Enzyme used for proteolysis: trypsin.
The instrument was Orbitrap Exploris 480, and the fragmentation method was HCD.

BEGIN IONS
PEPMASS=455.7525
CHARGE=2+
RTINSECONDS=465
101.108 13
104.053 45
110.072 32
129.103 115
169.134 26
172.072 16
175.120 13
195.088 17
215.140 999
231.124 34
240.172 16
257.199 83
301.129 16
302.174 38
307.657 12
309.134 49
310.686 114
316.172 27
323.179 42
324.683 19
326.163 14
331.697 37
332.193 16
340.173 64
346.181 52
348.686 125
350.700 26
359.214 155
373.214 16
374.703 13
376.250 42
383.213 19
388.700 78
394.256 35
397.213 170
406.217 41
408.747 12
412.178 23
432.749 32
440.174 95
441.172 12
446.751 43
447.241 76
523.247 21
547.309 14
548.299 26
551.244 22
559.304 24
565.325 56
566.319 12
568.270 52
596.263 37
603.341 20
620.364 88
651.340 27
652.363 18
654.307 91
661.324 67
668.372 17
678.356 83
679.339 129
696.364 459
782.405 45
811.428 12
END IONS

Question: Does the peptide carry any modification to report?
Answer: No reportable modification.

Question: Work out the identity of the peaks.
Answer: {"101.108": "a1", "104.053": "immonium M", "110.072": "immonium H", "172.072": "int(GN)", "195.088": "int(HG)", "215.140": "y2", "240.172": "b2-NH3", "257.199": "b2", "309.134": "int(HGN)", "340.173": "b6-NH3++", "346.181": "y3", "348.686": "b6++", "376.250": "b3-H2O", "388.700": "b7-NH3++", "394.256": "b3", "397.213": "b7++", "440.174": "int(HGNM)", "446.751": "prec-H2O++", "447.241": "prec-NH3++", "547.309": "b5-H2O", "548.299": "b5-NH3", "565.325": "b5", "654.307": "y6", "668.372": "a6", "678.356": "b6-H2O", "679.339": "b6-NH3", "696.364": "b6", "782.405": "y7"}

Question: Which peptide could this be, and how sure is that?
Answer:
* KKHGNMPV | firm

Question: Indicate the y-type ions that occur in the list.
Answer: y2, y3, y6 and y7.

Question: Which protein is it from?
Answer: Methylmalonyl-CoA carboxyltransferase (GFC01_09020, A0A6N7IQU9, Desulfofundulus thermobenzoicus), residues 504 to 511 (not unique: other genes encoding it, 1).

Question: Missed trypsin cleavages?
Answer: The missed-cleavage count is 2, with no cut after K1 and K2.